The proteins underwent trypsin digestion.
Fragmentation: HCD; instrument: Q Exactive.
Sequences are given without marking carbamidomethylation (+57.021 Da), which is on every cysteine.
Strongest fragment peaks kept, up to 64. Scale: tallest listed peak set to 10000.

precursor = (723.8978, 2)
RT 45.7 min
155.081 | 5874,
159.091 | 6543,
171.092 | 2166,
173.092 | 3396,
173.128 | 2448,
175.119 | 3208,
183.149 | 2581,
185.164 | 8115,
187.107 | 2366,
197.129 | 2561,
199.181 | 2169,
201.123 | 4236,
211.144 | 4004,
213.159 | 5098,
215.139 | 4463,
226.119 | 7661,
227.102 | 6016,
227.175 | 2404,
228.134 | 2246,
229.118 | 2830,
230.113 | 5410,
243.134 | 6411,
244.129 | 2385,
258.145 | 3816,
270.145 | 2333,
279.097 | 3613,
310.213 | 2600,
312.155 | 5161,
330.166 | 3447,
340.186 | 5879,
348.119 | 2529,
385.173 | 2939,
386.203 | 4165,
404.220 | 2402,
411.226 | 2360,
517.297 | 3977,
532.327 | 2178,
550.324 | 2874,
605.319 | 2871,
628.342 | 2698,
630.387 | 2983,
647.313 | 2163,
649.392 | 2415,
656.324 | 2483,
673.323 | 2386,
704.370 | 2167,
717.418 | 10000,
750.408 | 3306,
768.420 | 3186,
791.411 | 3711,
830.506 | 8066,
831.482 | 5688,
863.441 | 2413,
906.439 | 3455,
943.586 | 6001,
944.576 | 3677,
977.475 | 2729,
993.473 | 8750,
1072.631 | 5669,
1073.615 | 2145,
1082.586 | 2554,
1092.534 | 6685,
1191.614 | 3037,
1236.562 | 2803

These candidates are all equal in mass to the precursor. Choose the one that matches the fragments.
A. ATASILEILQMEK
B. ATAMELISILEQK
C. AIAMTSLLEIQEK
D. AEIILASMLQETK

Candidate B.

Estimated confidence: very strong, 99%
Marked peaks: 155.081 -> b(2)-H2O, 173.092 -> b(2), 226.119 -> b(3)-H2O, 244.129 -> b(3), 258.145 -> y(2)-NH3, 386.203 -> y(3)-H2O, 404.220 -> y(3), 517.297 -> y(4), 630.387 -> y(5), 717.418 -> y(6), 830.506 -> y(7), 943.586 -> y(8), 1072.631 -> y(9)
Probable second peptide in the scan: IESVPELPLVVSDSVESIEK (3+, m/z 723.73): 243.134 -> b(2), 330.166 -> b(3), 605.319 -> y(5), 768.420 -> b(7), 993.473 -> y(9), 1191.614 -> y(11)